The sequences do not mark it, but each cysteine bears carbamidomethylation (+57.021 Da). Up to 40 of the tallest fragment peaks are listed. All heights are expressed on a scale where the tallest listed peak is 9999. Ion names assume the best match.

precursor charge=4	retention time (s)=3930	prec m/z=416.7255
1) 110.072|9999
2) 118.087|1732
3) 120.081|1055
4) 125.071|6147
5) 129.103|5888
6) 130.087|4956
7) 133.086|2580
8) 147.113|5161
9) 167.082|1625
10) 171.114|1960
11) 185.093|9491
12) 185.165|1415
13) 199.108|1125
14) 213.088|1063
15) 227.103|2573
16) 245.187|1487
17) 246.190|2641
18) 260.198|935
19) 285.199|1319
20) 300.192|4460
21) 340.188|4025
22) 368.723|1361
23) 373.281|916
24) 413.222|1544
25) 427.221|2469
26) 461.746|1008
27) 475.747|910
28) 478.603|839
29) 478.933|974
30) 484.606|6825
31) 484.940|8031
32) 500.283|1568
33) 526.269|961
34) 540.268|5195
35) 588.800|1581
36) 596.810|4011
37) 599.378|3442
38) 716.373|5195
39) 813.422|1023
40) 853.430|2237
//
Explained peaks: 147.11 y1 +K | 260.20 y2 +I | 373.28 y3 +L | 599.38 y5 +PE | 300.19 y5²⁺ | 368.72 y6²⁺ +H | 484.61 y12³⁺ | 213.09 b2 +DP | 813.42 b7 | 129.10 y1-H2O | 130.09 y1-NH3 | 185.09 a2 | 199.11 PE-CO internal | 227.10 PE internal | 340.19 PEL internal | 716.37 PRVTFD internal | 110.07 immonium H | 120.08 immonium F | 484.94 y12³⁺ 13C
Candidate sequences:
  DPPRVTFDHPELIK: 99%
Mods: none | Elemental formula: C76H118N20O22 | Monoisotopic mass: 1662.8730 Da | Mass error: -0.0 ppm | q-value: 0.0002

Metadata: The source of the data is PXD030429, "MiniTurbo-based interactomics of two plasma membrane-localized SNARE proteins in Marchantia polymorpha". The sample was taken from Marchantia polymorpha. Proteolysis was carried out with trypsin. Instrument: Q Exactive (fragmentation by HCD).